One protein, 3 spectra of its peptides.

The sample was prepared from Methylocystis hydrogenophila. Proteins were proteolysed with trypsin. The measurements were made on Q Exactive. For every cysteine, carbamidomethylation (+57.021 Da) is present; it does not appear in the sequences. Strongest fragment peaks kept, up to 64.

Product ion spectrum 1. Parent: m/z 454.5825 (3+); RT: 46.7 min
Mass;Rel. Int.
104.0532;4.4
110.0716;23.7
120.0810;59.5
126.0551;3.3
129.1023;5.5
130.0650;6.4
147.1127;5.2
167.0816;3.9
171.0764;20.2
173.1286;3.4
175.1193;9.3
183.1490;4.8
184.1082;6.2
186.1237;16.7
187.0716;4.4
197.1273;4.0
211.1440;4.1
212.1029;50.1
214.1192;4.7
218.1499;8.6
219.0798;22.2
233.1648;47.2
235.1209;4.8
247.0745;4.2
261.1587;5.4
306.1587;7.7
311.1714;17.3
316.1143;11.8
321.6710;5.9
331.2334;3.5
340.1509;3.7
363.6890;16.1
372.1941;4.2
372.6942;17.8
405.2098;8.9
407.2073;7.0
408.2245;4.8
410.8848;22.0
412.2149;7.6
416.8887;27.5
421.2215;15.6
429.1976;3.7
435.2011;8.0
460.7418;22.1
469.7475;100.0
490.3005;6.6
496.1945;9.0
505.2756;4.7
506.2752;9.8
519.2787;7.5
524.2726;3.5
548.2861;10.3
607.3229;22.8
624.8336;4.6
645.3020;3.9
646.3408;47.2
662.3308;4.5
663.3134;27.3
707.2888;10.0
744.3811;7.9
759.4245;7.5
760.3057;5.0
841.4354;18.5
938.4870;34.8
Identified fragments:
M immonium	104.05
H immonium	110.07
y1	175.12
a2	183.15
b2	211.14
y2	306.16
internal-PNV	311.17
y6-18(2+)	363.69
y6(2+)	372.69
y3	407.21
internal-PNVP	408.22
y7-18(2+)	412.21
y11(3+)	416.89
y7(2+)	421.22
y8-18(2+)	460.74
y8(2+)	469.75
internal-PNVPP	505.28
y4	506.28
y9(2+)	519.28
y5	607.32
y11(2+)	624.83
y6	744.38
y7	841.44
y8	938.49
Peptide candidates:
#1 IPNVPPHTVTMR - very strong

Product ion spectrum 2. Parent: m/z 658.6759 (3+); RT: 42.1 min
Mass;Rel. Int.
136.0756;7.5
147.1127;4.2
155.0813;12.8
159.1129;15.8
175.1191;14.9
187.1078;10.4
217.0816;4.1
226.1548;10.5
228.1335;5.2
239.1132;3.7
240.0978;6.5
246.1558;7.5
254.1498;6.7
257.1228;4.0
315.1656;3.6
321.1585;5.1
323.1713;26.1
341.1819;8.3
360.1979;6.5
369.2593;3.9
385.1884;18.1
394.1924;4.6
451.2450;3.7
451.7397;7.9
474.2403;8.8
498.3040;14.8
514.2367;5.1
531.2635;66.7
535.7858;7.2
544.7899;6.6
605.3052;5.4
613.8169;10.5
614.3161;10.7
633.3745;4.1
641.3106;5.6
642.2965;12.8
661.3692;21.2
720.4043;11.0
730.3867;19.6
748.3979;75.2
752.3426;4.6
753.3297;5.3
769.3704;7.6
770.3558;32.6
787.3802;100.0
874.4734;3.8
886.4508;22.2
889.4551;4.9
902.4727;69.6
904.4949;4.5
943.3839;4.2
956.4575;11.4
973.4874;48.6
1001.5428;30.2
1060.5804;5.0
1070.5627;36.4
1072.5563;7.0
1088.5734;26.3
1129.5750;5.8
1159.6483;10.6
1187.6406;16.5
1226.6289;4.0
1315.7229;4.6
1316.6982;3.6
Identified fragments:
Y immonium	136.08
internal-PG	155.08
internal-VS-28	159.11
y1	175.12
internal-VS	187.11
internal-VQ	228.13
y2	246.16
internal-PGV	254.15
internal-QQ	257.12
internal-SVQ	315.17
internal-SPGV	341.18
y3	360.20
b3	369.26
y7(2+)	394.19
b8(2+)	451.74
y4	474.24
b4	498.30
y5-17	514.24
y5	531.26
b10-18(2+)	535.79
b10(2+)	544.79
y12-17(2+)	605.31
y12(2+)	613.82
y12(2+) M+1	614.32
a5	633.37
y6-17	642.30
b5	661.37
a6	720.40
b6-18	730.39
b6	748.40
y7-17	770.36
y7	787.38
a8	874.47
y8	886.45
b8	902.47
y9-17	956.46
y9	973.49
b9	1001.54
a10	1060.58
b10-18	1070.56
y10	1072.56
b10	1088.57
y11	1129.58
a11	1159.65
b11	1187.64
y12	1226.63
Peptide candidates:
#1 RVLEYSPGVSVQQGNNAR - very strong

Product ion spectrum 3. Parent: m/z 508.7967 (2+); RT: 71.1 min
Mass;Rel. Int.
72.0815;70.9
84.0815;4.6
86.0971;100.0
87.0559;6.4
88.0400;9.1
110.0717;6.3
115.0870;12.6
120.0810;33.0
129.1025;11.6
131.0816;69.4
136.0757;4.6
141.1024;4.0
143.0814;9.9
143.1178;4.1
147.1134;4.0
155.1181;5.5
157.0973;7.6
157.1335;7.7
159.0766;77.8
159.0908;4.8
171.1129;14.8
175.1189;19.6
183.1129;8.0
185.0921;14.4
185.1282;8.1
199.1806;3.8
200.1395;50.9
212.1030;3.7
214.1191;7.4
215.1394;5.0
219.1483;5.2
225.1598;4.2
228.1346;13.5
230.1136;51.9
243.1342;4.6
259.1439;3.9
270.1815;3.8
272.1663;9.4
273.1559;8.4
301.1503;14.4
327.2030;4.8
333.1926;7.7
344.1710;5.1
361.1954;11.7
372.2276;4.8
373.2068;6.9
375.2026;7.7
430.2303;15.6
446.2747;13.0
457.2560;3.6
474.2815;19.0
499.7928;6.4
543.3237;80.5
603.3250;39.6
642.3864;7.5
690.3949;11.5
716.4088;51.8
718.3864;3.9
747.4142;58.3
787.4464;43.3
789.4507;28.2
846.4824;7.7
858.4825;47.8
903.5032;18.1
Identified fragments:
V immonium	72.08
L/I immonium	86.10
F immonium	120.08
a2	143.12
b2	171.11
y1	175.12
internal-GVG	214.12
b3	270.18
y5(2+)	272.17
b4	327.20
y4	446.27
precursor-18(2+)	499.79
y5	543.32
y6	690.39
y7	747.41
y8	846.48
y9	903.50
Peptide candidates:
#1 LGVGFPTGIR - very strong
Further peaks fit a co-eluting peptide: SAAALELWR (2+, m/z 508.78): b2 159.08, b3 230.11, b4 301.15, y2 361.20, y3 474.28, y4 603.33, y5 716.41, y6 787.45, y7 858.48

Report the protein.
TonB-dependent receptor (F7D13_10790, A0ABX6EMH0, Methylocystis rosea).

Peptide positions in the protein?
RVLEYSPGVSVQQGNNAR (89-106), LGVGFPTGIR (119-128), IPNVPPHTVTMR (657-668).

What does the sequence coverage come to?
Sequence coverage: 40/792 residues, 5%.